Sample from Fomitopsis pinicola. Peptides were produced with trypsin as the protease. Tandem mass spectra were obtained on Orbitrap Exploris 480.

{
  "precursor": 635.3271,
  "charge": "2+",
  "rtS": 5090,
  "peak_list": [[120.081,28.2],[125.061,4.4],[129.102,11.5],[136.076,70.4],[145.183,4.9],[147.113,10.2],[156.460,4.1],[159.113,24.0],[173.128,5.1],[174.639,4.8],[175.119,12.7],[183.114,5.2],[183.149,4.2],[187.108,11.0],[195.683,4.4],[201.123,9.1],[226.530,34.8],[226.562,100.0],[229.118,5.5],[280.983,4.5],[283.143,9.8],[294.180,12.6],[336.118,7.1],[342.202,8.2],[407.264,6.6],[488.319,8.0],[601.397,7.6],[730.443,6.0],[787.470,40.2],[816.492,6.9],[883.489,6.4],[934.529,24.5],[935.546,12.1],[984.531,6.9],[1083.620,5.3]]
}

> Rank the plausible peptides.
GDYFGELSLLR (prob. 99%)

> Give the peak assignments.
imm(F): 120.08
imm(Y): 136.08
y1: 175.12
b3: 336.12
y4: 488.32
y5: 601.40
y6: 730.44
y7: 787.47
y8: 934.53